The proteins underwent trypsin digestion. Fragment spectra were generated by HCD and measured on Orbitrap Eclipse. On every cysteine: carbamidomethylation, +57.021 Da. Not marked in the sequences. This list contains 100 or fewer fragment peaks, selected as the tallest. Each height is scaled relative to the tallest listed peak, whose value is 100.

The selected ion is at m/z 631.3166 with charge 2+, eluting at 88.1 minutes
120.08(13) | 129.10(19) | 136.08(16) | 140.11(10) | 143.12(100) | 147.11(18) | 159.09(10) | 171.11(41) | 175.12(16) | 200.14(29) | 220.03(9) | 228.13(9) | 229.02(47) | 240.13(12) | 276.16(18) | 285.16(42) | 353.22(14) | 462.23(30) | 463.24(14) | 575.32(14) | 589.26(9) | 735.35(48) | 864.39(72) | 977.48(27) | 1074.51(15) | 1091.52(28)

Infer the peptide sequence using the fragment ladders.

The precursor ion at m/z 631.3166 carries charge 2+, so its neutral mass is 1260.619 Da.

Beginning at water plus a proton (19.018), read the y ions from the C-terminus:
y1 147.11: +128.09 = K
y2 276.16: +129.05 = E
y3 462.23: +186.07 = W
y4 575.32: +113.09 = L/I
y5 735.35: +160.03 = C(+57.02)
y6 864.39: +129.04 = E
y7 977.48: +113.09 = L/I
y8 1091.52: +114.04 = N
Final y -> MH+: 170.11 = tentatively A + V, or G + L/I, order unknown

b series, read from the N-terminus, starting from a proton (1.007):
b2 171.11: +170.10 = tentatively A + V, or G + L/I, order unknown
b3 285.16: +114.05 = N

Sequence with mass gaps: [170.10 Da]NLECLWEK. Each L may be isoleucine.

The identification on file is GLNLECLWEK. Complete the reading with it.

170.10: GL, 170.106 by calculation
Calculated mass 1260.617 Da; observed 1260.619 Da.

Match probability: 99%
Fragment assignments: a2 = 143.12 | y6 = 864.39 | y5 = 735.35 | b3 = 285.16 | b2 = 171.11 | y3 = 462.23 | LN-CO internal = 200.14 | y8 = 1091.52 | y7 = 977.48 | y1-H2O = 129.10 | y1 = 147.11 | y2 = 276.16 | y4 = 575.32 | imm(W) = 159.09 | LN internal = 228.13